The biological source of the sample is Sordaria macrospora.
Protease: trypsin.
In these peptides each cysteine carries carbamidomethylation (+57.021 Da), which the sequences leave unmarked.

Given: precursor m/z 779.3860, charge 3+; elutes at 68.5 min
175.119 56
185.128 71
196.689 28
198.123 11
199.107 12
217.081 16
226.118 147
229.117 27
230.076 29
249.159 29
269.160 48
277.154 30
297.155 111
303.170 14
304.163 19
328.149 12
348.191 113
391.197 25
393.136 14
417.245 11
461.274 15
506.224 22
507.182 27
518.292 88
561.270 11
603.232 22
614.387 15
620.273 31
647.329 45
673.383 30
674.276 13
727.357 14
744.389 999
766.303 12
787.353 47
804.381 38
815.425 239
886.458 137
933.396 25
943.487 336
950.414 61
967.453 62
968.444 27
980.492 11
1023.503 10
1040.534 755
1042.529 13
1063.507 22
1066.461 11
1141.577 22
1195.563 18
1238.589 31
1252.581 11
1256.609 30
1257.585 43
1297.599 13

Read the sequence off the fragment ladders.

Precursor (3+) at m/z 779.3860: neutral mass 2335.136 Da.

From the C-terminus, the y series, with water plus one proton (19.018) as its origin:
y1 175.119: +156.101 = R
y2 304.163: +129.044 = E
y3 417.245: +113.082 = L/I
y4 518.292: +101.047 = T
y5 647.329: +129.037 = E
y6 744.389: +97.060 = P
y7 815.425: +71.036 = A
y8 886.458: +71.033 = A
y9 943.487: +57.029 = G
y10 1040.534: +97.047 = P
y11 1141.577: +101.043 = T
y12 1256.609: +115.032 = D
Spacing between the final y ion and MH+: 1079.53 = a stretch of undetermined residues

b ions: N-terminus first, starting mass one proton (1.007):
b2 185.128: +184.121 = a gap that fits A + L/I (order open)
b3 348.191: +163.063 = Y
b4 461.274: +113.083 = L/I
b? 804.381: +343.107 = a stretch of undetermined residues
b? 967.453: +163.072 = Y
b? 1195.563: +228.110 = a gap that fits D + L/I, or E + V, or M + P (order open)

The complement of y 1256.609 lies 113.09 from b 967.453: L/I

Result: [gap 184.121]YL[gap 343.107]YLDTPGAAPETLER, incomplete where a mass is shown. L stands for leucine or isoleucine, which have the same mass.

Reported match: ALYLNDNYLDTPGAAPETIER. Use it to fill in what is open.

184.121: AL, 184.121 by calculation
343.107: NDN, 343.113 by calculation
Peptide mass: 2335.133 Da (calculated).

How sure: 99%
Peaks accounted for:
* 175.12 = y_1
* 185.13 = b_2
* 199.11 = int. TP
* 217.08 = int. DT
* 226.12 = int. PGA
* 229.12 = int. LD
* 230.08 = int. ND
* 249.16 = int. LY-CO
* 277.15 = int. LY
* 297.16 = int. PGAA
* 304.16 = y_2
* 328.15 = int. PET
* 348.19 = b_3
* 391.20 = int. YLN
* 417.25 = y_3
* 461.27 = b_4
* 506.22 = int. YLND
* 507.18 = int. NDNY
* 518.29 = y_4
* 647.33 = y_5
* 727.36 = y_6-NH3
* 744.39 = y_6
* 787.35 = b_7-NH3
* 804.38 = b_7
* 815.43 = y_7
* 886.46 = y_8
* 943.49 = y_9
* 950.41 = b_8-NH3
* 967.45 = b_8
* 1023.50 = y_10-NH3
* 1040.53 = y_10
* 1063.51 = b_9-NH3
* 1141.58 = y_11
* 1195.56 = b_10
* 1238.59 = y_12-H2O
* 1256.61 = y_12